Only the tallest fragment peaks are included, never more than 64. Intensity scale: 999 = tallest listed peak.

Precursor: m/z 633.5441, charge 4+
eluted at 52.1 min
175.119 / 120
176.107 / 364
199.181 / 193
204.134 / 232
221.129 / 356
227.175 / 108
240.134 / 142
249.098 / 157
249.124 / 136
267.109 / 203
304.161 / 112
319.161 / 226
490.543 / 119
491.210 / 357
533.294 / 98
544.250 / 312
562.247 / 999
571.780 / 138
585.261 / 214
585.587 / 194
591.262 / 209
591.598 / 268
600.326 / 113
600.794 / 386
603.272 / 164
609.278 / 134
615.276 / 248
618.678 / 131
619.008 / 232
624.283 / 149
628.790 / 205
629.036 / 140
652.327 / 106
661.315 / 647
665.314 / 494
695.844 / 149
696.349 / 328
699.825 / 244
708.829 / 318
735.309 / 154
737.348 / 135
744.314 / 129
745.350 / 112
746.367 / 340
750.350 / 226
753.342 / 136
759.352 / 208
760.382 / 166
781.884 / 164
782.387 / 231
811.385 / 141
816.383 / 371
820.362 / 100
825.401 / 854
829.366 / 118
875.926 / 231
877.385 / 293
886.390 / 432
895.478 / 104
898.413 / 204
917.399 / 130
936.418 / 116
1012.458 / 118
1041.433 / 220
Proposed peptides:
1. EHGGPSDENRHVGDLGNVVAGDDGK, 90%
Modified residues: none; Chemical formula: C102H159N35O41; Backbone bonds with an ion: 9 of 24; Protein's organism: Nematostella vectensis; Order taken from the database: E1-H2, G3-D14, L15-G16, G21-D22, G24-K25
What each peak is: 562.247 [y6] | 661.315 [y7] | 886.390 [b17(2+)] | 491.210 [y5] | 877.385 [b17-18(2+)] | 591.598 [b17(3+) iso1] | 204.134 [y2] | 319.161 [y3] | 591.262 [b17(3+)] | 267.109 [b2] | 760.382 [y8] | 249.098 [b2-18] | 735.309 [b14-18(2+)] | 624.283 [b18(3+)] | 629.036 [p-18(4+)] | 744.314 [b14(2+)] | 1012.458 [b20-17(2+)] | 829.366 [b16(2+)] | 820.362 [b16-18(2+)]

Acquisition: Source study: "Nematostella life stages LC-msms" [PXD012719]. The sample was prepared from Nematostella vectensis. The digesting enzyme was trypsin. MS instrument: Q Exactive | fragmentation: HCD.